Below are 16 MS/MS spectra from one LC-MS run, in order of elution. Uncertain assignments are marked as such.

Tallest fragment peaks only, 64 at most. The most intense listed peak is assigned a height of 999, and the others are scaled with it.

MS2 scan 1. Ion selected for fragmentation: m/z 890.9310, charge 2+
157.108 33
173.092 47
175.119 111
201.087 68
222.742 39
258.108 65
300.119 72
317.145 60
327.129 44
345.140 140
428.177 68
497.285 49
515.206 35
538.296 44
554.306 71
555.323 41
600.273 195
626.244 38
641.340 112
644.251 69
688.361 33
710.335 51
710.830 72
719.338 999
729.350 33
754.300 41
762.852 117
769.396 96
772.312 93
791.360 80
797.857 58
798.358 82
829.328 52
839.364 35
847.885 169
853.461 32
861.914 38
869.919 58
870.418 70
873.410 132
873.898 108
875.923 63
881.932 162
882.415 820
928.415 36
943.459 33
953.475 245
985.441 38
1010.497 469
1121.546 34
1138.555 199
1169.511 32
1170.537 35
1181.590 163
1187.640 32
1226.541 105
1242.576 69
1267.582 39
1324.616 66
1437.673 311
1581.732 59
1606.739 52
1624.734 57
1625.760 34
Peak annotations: 882.415 precursor-NH3++, 600.273 b_6+, 1181.590 y_13+, 881.932 precursor-H2O++, 175.119 y_1+, 1226.541 b_14+, 300.119 internal P[Oxidation]GE, 258.108 internal GSP[Oxidation], 1624.734 y_18+, 1606.739 b_18+, 538.296 y_5-NH3+, 555.323 y_5+, 985.441 b_11+, 928.415 b_10+, 839.364 b_9-H2O+, 157.108 y_1-H2O+, 1169.511 b_13+, 853.461 y_9+
Leading candidate: RGSP[Oxidation]GEP[Oxidation]GSAGP[Oxidation]AGPP[Oxidation]GLR
Estimated confidence: 35%
Runners-up: -

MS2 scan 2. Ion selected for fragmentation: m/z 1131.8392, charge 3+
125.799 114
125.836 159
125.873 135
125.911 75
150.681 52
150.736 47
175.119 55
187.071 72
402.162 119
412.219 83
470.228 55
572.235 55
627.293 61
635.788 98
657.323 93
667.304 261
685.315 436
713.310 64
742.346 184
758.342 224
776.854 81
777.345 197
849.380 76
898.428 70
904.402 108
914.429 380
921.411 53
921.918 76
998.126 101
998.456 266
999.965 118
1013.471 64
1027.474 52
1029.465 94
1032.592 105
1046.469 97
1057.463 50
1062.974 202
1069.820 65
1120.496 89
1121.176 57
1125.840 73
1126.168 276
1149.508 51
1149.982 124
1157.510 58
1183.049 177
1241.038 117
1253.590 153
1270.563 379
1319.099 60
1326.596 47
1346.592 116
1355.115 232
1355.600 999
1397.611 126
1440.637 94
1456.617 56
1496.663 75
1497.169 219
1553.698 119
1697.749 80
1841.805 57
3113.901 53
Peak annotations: 685.315 b_8+, 914.429 y_9+, 1126.168 precursor-NH3+++, 667.304 b_8-H2O+, 1355.115 y_28++, 758.342 y_7+, 1497.169 y_31++ iso1, 1253.590 y_13+, 1397.611 b_15+, 402.162 b_5+, 1346.592 y_28-NH3++, 657.323 a_8+, 412.219 internal P[Oxidation]GP[Oxidation]K, 776.854 y_16++, 1697.749 b_18+, 921.918 b_20++ iso1, 849.380 b_18++, 1496.663 y_31++, 1125.840 precursor-H2O+++, 187.071 b_2+, 1069.820 y_34+++, 627.293 y_13++, 1841.805 b_20+, 175.119 y_1+, 572.235 b_7+, 921.411 b_20++, 1149.508 y_24++
Leading candidate: GEAGSP[Oxidation]GIP[Oxidation]GP[Oxidation]KGEDGKDGSP[Oxidation]GEPGANGVP[Oxidation]GNP[Oxidation]GER
Estimated confidence: 20%
Runners-up: GEAGSP[Oxidation]GIP[Oxidation]GP[Oxidation]KGEDGKDGSP[Oxidation]GEP[Oxidation]GANGVP[Oxidation]GNPGER [10%]; GEAGSP[Oxidation]GIP[Oxidation]GP[Oxidation]KGEDGKDGSP[Oxidation]GEP[Oxidation]GANGVPGNP[Oxidation]GER [10%]
Positional isomers that this scan does not fully resolve.

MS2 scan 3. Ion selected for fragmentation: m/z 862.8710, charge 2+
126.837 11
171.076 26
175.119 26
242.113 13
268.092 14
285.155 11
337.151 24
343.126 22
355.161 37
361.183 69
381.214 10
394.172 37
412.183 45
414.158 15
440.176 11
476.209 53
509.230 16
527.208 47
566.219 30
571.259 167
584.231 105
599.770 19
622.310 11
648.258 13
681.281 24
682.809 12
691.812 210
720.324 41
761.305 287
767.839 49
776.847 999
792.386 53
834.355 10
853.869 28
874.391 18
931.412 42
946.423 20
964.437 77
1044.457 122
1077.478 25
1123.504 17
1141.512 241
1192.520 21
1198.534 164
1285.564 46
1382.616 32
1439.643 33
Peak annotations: 776.847 y_16++, 761.305 y_7+, 1141.512 y_11+, 691.812 y_14++, 571.259 y_11++, 1198.534 y_12+, 1044.457 y_10+, 584.231 b_7+, 964.437 b_11+, 361.183 y_3+, 476.209 y_4+, 767.839 y_16-H2O++, 527.208 b_6+, 1285.564 y_13+, 412.183 a_5+, 931.412 y_9+, 720.324 y_15++, 355.161 internal P[Oxidation]GPS, 1439.643 y_15+, 1382.616 y_14+, 566.219 b_7-H2O+, 853.869 precursor-H2O++, 175.119 y_1+, 171.076 internal P[Oxidation]G, 1077.478 b_12+, 681.281 b_8+, 343.126 b_4+, 946.423 b_11-H2O+, 599.770 y_12++, 874.391 y_8+, 1123.504 y_11-H2O+, 268.092 b_3-H2O+, 648.258 y_6+, 242.113 internal GPS, 682.809 y_14-H2O++, 440.176 b_5+, 834.355 y_17++, 381.214 internal PP[Oxidation]GL
Leading candidate: GDP[Oxidation]GPSGPP[Oxidation]GLP[Oxidation]GDDGER
Estimated confidence: 90%
Runners-up: -
Mods: oxidation on P3, oxidation on P9 and oxidation on P12
Calculated monoisotopic mass: 1723.7285 Da
Mass error: -0.6 ppm
Bond coverage: 15 of 17
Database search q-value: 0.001
Residues whose order the peaks leave open: G13-D14, G16-E17

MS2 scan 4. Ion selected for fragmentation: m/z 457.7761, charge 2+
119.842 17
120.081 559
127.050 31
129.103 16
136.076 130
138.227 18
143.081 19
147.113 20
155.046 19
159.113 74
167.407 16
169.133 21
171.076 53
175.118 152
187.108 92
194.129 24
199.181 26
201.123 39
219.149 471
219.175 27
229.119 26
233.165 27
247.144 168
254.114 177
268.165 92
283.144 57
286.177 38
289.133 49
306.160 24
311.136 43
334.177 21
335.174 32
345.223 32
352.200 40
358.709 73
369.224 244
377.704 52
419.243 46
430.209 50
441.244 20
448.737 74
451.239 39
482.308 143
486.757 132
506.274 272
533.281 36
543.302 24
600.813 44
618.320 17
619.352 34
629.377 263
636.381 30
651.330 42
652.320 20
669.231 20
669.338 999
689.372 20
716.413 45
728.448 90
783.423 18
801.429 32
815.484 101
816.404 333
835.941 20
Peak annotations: 120.081 immonium F, 629.377 y_5+, 369.224 y_3+, 175.118 y_1+, 482.308 y_4+, 815.484 y_7+, 187.108 b_2+, 268.165 b_3-H2O+, 728.448 y_6+, 159.113 a_2+, 352.200 y_3-NH3+, 286.177 b_3+, 334.177 internal SVF
Leading candidate: VSVFIPPR
Estimated confidence: 99%
Runners-up: -
Mods: none
Calculated monoisotopic mass: 913.5385 Da
Mass error: -1.0 ppm
Bond coverage: 6 of 7
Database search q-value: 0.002
Residues whose order the peaks leave open: none

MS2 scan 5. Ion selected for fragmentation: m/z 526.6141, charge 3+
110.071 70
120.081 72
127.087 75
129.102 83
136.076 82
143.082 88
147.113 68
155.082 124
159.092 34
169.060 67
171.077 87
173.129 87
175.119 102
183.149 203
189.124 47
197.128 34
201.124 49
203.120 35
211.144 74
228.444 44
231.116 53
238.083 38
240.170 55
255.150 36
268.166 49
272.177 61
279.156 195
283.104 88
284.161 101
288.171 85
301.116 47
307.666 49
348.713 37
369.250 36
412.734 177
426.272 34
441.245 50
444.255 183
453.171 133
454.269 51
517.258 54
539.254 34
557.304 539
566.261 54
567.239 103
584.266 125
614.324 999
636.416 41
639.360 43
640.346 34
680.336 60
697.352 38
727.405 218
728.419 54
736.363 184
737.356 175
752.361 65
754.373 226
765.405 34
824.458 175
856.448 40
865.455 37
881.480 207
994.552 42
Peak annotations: 614.324 y_6+, 557.304 y_5+, 754.373 b_8+, 727.405 y_7+, 881.480 y_9+, 183.149 internal PI-CO, 279.156 y_5++, 736.363 b_8-H2O+, 444.255 y_4+, 412.734 y_8++, 824.458 y_8+, 737.356 b_8-NH3+, 453.171 b_5-H2O+, 584.266 b_6+, 155.082 internal GP, 567.239 b_6-NH3+, 175.119 y_1+, 284.161 internal P[Oxidation]GL, 283.104 b_3-H2O+, 143.082 internal P[Oxidation]G-CO, 171.077 internal P[Oxidation]G, 127.087 internal GP-CO, 211.144 internal PI, 169.060 b_2-H2O+, 566.261 b_6-H2O+, 441.245 y_9++, 307.666 y_6++, 268.166 internal LGP, 301.116 b_3+, 639.360 y_13++, 994.552 y_10+, 697.352 b_7+
Leading candidate: EGNP[Oxidation]GLLGPIGP[Oxidation]P[Oxidation]GVR
Estimated confidence: 75%
Runners-up: -

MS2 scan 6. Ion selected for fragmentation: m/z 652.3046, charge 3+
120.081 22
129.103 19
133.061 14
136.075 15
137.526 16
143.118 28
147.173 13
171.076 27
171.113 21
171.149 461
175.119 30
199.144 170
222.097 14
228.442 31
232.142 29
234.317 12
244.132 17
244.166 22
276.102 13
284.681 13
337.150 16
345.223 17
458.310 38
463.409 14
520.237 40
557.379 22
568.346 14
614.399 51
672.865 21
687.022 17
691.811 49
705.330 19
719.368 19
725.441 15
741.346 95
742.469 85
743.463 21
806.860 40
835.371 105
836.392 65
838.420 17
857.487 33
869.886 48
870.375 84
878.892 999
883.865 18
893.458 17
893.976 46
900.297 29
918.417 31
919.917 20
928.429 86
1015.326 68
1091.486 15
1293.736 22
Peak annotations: 878.892 y_16++, 171.149 a_2+, 199.144 b_2+, 835.371 y_15++, 741.346 y_13++, 928.429 y_17++, 742.469 y_7+, 870.375 y_16-NH3++, 614.399 y_6+, 691.811 y_12++, 869.886 y_16-H2O++, 806.860 y_14++, 458.310 y_4+, 857.487 y_8+, 175.119 y_1+, 232.142 y_2+, 143.118 internal LG-CO, 557.379 y_5+, 171.113 internal LG, 919.917 y_17-NH3++, 244.132 internal VSG, 345.223 y_3+, 725.441 y_7-NH3+, 276.102 internal SGM
Leading candidate: VVSGMVNC[Carbamidomethyl]NDDQGVLLGR with a sodium ion in place of a proton (+21.982 Da) (unlocalised)
Estimated confidence: 90%
Runners-up: -

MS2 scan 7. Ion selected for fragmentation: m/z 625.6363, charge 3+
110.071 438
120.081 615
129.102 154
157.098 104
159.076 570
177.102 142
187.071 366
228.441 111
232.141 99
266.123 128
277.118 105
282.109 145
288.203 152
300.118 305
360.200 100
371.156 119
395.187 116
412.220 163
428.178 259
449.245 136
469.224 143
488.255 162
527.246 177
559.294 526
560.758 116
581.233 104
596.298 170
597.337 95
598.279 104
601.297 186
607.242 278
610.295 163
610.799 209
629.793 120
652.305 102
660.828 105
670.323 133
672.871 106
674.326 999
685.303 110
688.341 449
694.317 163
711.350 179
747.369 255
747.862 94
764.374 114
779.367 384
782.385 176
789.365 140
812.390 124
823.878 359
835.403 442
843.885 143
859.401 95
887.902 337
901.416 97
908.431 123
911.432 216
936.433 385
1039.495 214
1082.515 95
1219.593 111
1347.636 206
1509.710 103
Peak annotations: 120.081 immonium F, 559.294 y_5+, 688.341 y_6+, 835.403 y_7+, 823.878 y_14-NH3++, 911.432 b_8+, 1039.495 b_9+, 711.350 b_6+, 782.385 b_7+, 488.255 y_4+, 670.323 y_6-H2O+, 764.374 b_7-H2O+, 360.200 y_3+, 232.141 y_2+
Leading candidate: IPELEEAEQFEAQQGR picked at isotope +1
Estimated confidence: 99%
Runners-up: -
Mods: none
Calculated monoisotopic mass: 1872.8854 Da
Bond coverage: 9 of 15
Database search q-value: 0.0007
Residues whose order the peaks leave open: I1-E6, G15-R16

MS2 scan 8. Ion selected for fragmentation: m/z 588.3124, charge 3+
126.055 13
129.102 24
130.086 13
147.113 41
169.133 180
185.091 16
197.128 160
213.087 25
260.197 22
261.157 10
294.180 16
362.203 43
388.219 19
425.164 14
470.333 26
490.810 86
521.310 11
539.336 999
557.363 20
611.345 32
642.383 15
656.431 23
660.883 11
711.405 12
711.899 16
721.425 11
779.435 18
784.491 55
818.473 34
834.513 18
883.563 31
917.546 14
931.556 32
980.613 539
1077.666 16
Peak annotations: 147.113 y_1+, 611.345 y_11++, 213.087 b_2+, 129.102 y_1-H2O+, 260.197 y_2+, 779.435 y_7+, 185.091 a_2+, 642.383 y_6+, 425.164 b_4-H2O+, 130.086 y_1-NH3+, 711.405 y_13++, 660.883 y_12++
Leading candidate: [Delta:H(2)C(2)]-EGETVTEVIHGEPVIK
Estimated confidence: 40%
Runners-up: -

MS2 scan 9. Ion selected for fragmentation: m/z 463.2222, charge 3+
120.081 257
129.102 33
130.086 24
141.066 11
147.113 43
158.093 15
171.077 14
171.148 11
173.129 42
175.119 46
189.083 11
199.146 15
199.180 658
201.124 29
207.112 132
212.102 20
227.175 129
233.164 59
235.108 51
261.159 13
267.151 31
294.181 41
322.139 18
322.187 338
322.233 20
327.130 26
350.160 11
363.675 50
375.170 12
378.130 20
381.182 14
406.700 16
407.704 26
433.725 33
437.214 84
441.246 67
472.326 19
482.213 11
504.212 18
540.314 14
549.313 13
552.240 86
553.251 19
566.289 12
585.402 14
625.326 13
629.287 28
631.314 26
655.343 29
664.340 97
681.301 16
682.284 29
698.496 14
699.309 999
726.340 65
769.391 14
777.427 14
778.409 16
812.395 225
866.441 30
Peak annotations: 120.081 immonium F, 207.112 a_2+, 441.246 y_3+, 235.108 b_2+, 147.113 y_1+, 294.181 y_2+, 129.102 y_1-H2O+, 433.725 y_7++, 866.441 y_7+, 655.343 y_5+, 130.086 y_1-NH3+, 504.212 b_5-H2O+, 540.314 y_4+, 769.391 y_6+, 375.170 b_4-H2O+
Leading candidate: SFASEPNDVFFK
Estimated confidence: 99%
Runners-up: -
Mods: none
Calculated monoisotopic mass: 1386.6456 Da
Mass error: -0.6 ppm
Bond coverage: 8 of 11
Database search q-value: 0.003
Residues whose order the peaks leave open: S1-F2, A3-E5

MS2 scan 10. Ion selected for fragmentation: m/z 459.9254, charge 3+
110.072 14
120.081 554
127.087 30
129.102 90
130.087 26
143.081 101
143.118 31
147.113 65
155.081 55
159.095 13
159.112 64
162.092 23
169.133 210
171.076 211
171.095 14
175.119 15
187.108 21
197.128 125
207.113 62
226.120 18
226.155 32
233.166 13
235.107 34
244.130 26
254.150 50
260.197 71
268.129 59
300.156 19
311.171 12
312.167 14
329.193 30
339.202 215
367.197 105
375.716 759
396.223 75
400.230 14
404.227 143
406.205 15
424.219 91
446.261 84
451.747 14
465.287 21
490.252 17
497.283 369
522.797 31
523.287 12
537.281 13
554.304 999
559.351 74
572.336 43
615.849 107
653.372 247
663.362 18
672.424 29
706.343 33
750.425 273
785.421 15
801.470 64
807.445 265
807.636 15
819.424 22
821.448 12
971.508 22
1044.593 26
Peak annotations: 120.081 immonium F, 615.849 y_11++, 129.102 y_1-H2O+, 446.261 y_4+, 559.351 y_5+, 260.197 y_2+, 147.113 y_1+, 801.470 y_7+, 207.113 a_2+, 572.336 y_10++, 235.107 b_2+, 706.343 b_6+, 522.797 y_9++, 672.424 y_6+, 130.087 y_1-NH3+, 1044.593 y_9+, 971.508 b_9-H2O+, 819.424 b_7+, 465.287 y_8++, 300.156 internal LGE
Leading candidate: FSVDKEILGEIK
Estimated confidence: 99%
Runners-up: -
Mods: none
Calculated monoisotopic mass: 1376.7551 Da
Mass error: -0.6 ppm
Bond coverage: 10 of 11
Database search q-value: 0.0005
Residues whose order the peaks leave open: G9-E10

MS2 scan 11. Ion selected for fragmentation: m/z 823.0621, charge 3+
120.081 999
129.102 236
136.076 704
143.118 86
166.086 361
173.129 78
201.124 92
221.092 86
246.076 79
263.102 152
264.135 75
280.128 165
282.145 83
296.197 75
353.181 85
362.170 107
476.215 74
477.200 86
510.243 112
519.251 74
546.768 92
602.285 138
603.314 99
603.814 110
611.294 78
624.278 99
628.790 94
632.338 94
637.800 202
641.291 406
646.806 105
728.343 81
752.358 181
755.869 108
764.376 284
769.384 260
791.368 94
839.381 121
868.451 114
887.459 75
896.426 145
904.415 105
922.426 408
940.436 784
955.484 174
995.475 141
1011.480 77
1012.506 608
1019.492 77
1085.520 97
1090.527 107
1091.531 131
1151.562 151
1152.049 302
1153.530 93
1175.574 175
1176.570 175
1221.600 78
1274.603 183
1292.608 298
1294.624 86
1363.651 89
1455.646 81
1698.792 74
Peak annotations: 120.081 immonium F, 940.436 b_9+, 136.076 immonium Y, 1012.506 y_9+, 922.426 b_9-H2O+, 641.291 y_5+, 166.086 y_1+, 1292.608 b_13+, 764.376 y_14++, 769.384 y_6+, 637.800 b_13-H2O++, 1274.603 b_13-H2O+, 752.358 b_7+, 1176.570 y_10+ iso1, 1175.574 y_10+, 955.484 y_8+, 280.128 y_2+, 263.102 y_2-NH3+, 1151.562 b_22++, 995.475 y_9-NH3+, 602.285 b_12-H2O++, 839.381 b_8+, 868.451 y_7+, 510.243 b_10-H2O++, 755.869 y_14-NH3++, 362.170 internal PYT, 646.806 b_13++, 1085.520 b_21-H2O++, 791.368 b_16-H2O++, 201.124 b_2+, 221.092 internal YG, 353.181 internal PPSA, 282.145 internal PPS, 728.343 b_14++, 173.129 a_2+, 611.294 b_12++, 296.197 b_3-H2O+, 264.135 internal PPS-H2O, 476.215 internal PYTN, 519.251 b_10++, 1698.792 b_17+
Leading candidate: LSLEGDHSTPPSAYGSVKPYTNF
Estimated confidence: 99%
Runners-up: -
Mods: none
Calculated monoisotopic mass: 2466.1703 Da
Mass error: -2.4 ppm
Bond coverage: 14 of 22
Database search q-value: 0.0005
Residues whose order the peaks leave open: L1-S2, L3-H7, P11-S12, P19-T21

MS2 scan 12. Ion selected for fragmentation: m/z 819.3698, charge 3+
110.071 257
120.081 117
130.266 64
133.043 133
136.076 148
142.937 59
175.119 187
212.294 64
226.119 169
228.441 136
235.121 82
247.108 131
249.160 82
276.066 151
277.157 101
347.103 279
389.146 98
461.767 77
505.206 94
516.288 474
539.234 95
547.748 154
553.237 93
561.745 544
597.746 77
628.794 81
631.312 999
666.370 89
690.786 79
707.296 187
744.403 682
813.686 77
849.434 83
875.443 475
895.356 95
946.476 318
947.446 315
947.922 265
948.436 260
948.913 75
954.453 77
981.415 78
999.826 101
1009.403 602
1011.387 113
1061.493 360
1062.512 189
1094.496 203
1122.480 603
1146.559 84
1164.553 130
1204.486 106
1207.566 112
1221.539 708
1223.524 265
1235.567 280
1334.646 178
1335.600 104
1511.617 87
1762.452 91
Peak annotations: 631.312 y_5+, 1221.539 y_10+, 744.403 y_6+, 1122.480 b_9+, 1009.403 b_8+, 561.745 b_9++, 875.443 y_7+, 516.288 y_4+, 1061.493 y_9+, 946.476 y_8+, 1235.567 b_10+, 347.103 internal C[Carbamidomethyl]DA, 175.119 y_1+, 707.296 b_5+, 276.066 internal C[Carbamidomethyl]D, 133.043 immonium C(cam), 120.081 immonium F, 1207.566 a_10+, 389.146 internal IC[Carbamidomethyl]D, 895.356 b_7+, 505.206 b_8++, 553.237 b_9-NH3++, 813.686 precursor-NH3+++
Leading candidate: FREC[Carbamidomethyl]NMGNLIC[Carbamidomethyl]DAMIN[Deamidated]NNLR
Estimated confidence: 95%
Runners-up: -
Mods: carbamidomethylation on C4, carbamidomethylation on C11 and deamidation on N16
Calculated monoisotopic mass: 2455.0865 Da
Mass error: +0.4 ppm
Bond coverage: 12 of 19
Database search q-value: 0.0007
Residues whose order the peaks leave open: F1-N5, M6-G7, N17-L19

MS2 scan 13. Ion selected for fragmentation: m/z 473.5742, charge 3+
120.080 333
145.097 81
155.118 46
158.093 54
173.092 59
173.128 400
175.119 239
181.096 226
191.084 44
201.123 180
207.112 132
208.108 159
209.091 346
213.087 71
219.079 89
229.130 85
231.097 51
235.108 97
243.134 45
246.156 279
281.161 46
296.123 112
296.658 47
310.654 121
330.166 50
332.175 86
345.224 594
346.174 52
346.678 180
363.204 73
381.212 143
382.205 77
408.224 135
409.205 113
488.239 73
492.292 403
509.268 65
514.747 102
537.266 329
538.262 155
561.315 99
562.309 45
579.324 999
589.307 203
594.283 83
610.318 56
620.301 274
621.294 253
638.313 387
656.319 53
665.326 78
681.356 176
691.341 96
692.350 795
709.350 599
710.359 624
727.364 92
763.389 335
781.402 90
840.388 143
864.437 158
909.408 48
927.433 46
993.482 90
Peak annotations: 579.324 y_5+, 692.350 y_6-H2O+, 710.359 y_6+, 709.350 b_7+, 345.224 y_3+, 492.292 y_4+, 173.128 internal SL-CO, 638.313 b_6+, 209.091 b_2-NH3+, 763.389 y_7-H2O+, 120.080 immonium F, 537.266 b_5-H2O+, 246.156 y_2+, 620.301 b_6-H2O+, 175.119 y_1+, 201.123 internal SL, 346.678 y_6-H2O++, 681.356 a_7+, 208.108 b_2-H2O+, 864.437 y_8+, 840.388 b_8+, 408.224 b_4-H2O+, 207.112 internal SF-CO, 409.205 b_4-NH3+, 296.123 b_3-NH3+, 561.315 y_5-H2O+, 235.108 internal SF, 691.341 b_7-H2O+, 993.482 y_9+, 781.402 y_7+, 219.079 internal MS, 229.130 y_2-NH3+, 488.239 y_9-H2O++, 213.087 internal ET[Dehydrated], 610.318 a_6+, 158.093 y_1-NH3+, 330.166 internal SLE, 909.408 b_9-H2O+, 281.161 y_5-H2O++, 243.134 internal LE, 191.084 internal MS-CO
Leading candidate: QPSLET[Dehydrated]AMSFVAR
Estimated confidence: 85%
Runners-up: -
Mods: dehydration on T6
Calculated monoisotopic mass: 1417.7024 Da
Mass error: -1.1 ppm
Bond coverage: 9 of 12
Residues whose order the peaks leave open: Q1-L4

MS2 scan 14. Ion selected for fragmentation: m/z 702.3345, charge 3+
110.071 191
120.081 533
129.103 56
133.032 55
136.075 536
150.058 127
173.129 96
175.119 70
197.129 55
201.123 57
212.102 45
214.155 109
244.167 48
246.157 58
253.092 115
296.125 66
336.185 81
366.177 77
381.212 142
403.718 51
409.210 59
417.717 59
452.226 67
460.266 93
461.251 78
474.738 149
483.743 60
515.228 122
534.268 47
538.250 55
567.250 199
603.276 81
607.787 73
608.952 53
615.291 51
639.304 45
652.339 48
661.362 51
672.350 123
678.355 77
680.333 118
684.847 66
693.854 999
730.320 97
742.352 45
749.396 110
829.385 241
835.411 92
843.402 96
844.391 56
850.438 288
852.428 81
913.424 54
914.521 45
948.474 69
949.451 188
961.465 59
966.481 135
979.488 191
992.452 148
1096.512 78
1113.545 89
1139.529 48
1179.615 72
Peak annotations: 136.075 immonium Y, 120.081 immonium F, 829.385 y_7+, 110.071 immonium H, 949.451 b_8-NH3+, 474.738 b_8-H2O++, 992.452 y_8+, 966.481 b_8+, 150.058 y_1+, 672.350 b_6-NH3+, 515.228 y_4+, 253.092 internal HD, 214.155 a_2+, 460.266 b_4-H2O+, 835.411 b_7-NH3+, 1113.545 b_9+, 336.185 b_6-H2O++, 852.428 b_7+, 1096.512 b_9-NH3+, 461.251 b_4-NH3+, 366.177 internal LHD, 948.474 b_8-H2O+, 452.226 internal SNLH, 483.743 b_8++, 417.717 b_7-H2O++, 913.424 b_15-NH3++, 1139.529 y_9+, 742.352 y_6+, 212.102 internal PN
Leading candidate: QIVHPNYNFYSNLHDIM
Estimated confidence: 90%
Runners-up: -
Mods: none
Calculated monoisotopic mass: 2103.9836 Da
Mass error: -0.9 ppm
Bond coverage: 7 of 16
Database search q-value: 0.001
Residues whose order the peaks leave open: Q1-Y7, N12-L13, H14-I16

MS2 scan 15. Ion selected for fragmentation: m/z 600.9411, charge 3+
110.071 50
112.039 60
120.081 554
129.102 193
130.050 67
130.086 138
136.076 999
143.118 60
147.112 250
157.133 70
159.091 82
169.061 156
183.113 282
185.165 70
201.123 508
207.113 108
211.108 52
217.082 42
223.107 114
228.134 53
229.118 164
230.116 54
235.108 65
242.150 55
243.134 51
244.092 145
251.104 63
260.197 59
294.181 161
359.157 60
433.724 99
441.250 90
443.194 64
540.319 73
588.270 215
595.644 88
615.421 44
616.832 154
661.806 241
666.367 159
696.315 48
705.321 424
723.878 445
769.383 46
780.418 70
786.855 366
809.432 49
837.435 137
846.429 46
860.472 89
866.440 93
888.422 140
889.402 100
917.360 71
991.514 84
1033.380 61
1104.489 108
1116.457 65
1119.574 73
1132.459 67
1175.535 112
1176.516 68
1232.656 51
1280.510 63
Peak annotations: 136.076 immonium Y, 120.081 immonium F, 201.123 a_2+, 705.321 y_12++, 786.855 y_13++, 147.112 y_1+, 661.806 y_11++, 588.270 y_10++, 129.102 y_1-H2O+, 229.118 b_2+, 294.181 y_2+, 130.086 y_1-NH3+, 223.107 internal YS-CO, 1175.535 y_10+, 207.113 internal SF-CO, 1104.489 y_9+, 433.724 y_7++, 866.440 y_7+, 441.250 y_3+, 540.319 y_4+, 917.360 b_8-H2O+, 235.108 internal SF, 251.104 internal YS, 211.108 b_2-H2O+, 696.315 y_12-H2O++, 769.383 y_6+
Leading candidate: EVYSFASEPNDVFFK plus a sodium ion in place of a proton (+21.982 Da), site not determined
Estimated confidence: 90%
Runners-up: -

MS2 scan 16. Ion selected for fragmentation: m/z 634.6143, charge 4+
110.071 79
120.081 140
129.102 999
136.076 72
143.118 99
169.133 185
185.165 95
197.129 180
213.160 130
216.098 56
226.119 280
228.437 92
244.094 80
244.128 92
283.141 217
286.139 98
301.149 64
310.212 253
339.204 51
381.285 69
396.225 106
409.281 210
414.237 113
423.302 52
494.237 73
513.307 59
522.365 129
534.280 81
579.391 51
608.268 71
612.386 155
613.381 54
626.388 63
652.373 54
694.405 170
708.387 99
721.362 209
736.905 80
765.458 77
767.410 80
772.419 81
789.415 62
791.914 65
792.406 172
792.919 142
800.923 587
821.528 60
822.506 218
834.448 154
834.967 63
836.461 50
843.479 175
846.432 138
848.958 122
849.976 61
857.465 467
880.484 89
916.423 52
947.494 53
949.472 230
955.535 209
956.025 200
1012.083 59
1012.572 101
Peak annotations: 129.102 y_1-H2O+, 800.923 b_14++, 857.465 b_15++, 226.119 y_2-H2O+, 310.212 internal IPV, 949.472 b_8+, 822.506 y_8+, 283.141 y_3-H2O+, 409.281 internal PVLV, 955.535 b_17++, 721.362 b_6+, 792.406 b_14-NH3++, 834.448 b_7+, 522.365 internal PVLVL, 848.958 b_15-NH3++, 414.237 y_4+, 396.225 y_4-H2O+, 708.387 b_12++, 244.128 y_2+, 772.419 b_13++, 534.280 b_14+++, 244.094 b_2+, 110.071 immonium H, 494.237 b_4+, 608.268 b_5+, 791.914 b_14-H2O++, 301.149 y_3+, 626.388 y_6+, 513.307 y_5+, 1012.083 b_18++, 216.098 a_2+, 579.391 internal PVLVLG, 339.204 internal PQL
Leading candidate: NELHNLLDKPQLQGIPVLVLGN[Ammonia-loss]K
Estimated confidence: 75%
Runners-up: -

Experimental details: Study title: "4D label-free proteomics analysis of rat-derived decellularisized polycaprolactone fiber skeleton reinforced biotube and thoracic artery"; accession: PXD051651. Sample: Rattus norvegicus. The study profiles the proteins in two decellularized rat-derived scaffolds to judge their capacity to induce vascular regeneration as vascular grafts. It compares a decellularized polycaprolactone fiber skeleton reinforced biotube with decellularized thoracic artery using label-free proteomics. Decellularized scaffolds trypsin-digested; peptides separated on EASY-nLC 1000 nano-UHPLC, NSI ionization, analysed label-free (4D) on Orbitrap Exploris 480. The sample: material: decellularized polycaprolactone fiber reinforced biotube. Enzymatic digestion was performed using trypsin. Method used for fragmentation: HCD.